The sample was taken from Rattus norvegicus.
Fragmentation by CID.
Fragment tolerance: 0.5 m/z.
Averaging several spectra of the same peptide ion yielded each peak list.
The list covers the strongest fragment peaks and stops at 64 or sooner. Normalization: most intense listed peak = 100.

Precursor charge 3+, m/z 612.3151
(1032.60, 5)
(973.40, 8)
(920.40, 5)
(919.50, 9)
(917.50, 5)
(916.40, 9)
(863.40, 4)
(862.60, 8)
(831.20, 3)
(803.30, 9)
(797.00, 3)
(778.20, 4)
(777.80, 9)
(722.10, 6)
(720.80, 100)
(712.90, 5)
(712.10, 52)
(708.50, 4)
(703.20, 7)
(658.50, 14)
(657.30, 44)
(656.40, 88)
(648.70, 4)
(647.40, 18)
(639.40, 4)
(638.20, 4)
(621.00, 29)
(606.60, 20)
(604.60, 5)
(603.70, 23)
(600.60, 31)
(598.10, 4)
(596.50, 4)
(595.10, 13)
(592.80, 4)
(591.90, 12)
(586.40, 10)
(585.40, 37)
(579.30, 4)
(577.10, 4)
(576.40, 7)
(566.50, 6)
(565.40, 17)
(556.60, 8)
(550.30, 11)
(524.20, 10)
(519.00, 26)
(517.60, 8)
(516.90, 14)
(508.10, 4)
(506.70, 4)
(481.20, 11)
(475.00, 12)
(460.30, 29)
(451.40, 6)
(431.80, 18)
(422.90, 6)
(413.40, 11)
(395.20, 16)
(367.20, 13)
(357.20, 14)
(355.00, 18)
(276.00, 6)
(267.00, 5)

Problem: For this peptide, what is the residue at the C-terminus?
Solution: R (arginine).

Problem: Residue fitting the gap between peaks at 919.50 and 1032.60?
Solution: Peak-to-peak difference 113.10; matches leucine or isoleucine (L/I), residue mass 113.08.

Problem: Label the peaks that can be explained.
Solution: 355.00 = y6 2+, 367.20 = a4, 395.20 = b4, 413.40 = y3, 431.80 = y8 2+, 460.30 = y9 2+, 475.00 = b15 3+ or y14-H2O 3+, 481.20 = y14 3+, 516.90 = y10 2+, 524.20 = b5, 550.30 = y4, 556.60 = y16 3+, 585.40 = y11 2+, 595.10 = b6, 606.60 = parent-H2O 3+, 621.00 = y12 2+, 647.40 = y13-H2O 2+, 656.40 = y13 2+, 708.50 = y6, 712.10 = b15 2+, 720.80 = y14 2+, 777.80 = y15 2+, 803.30 = b8, 916.40 = b9, 917.50 = b9 13C, 919.50 = y9, 920.40 = y9 13C, 973.40 = b10, 1032.60 = y10

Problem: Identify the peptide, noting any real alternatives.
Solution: Q[-17.0265]GLIEAAHLGPGGTHHTR, 0.99

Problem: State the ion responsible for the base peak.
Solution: The peak at m/z 720.80 is the ion y14 2+, which here means the last 14 residues (EAAHLGPGGTHHTR), charge 2+.

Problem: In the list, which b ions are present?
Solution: b4, b5, b6, b8, b9, b10 and b15.

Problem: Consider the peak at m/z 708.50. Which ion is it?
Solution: The peak at m/z 708.50 is y6: the last 6 residues (GTHHTR), charge 1+.

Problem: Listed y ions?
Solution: y3, y4, y6, y8, y9, y10, y11, y12, y13, y14, y15 and y16.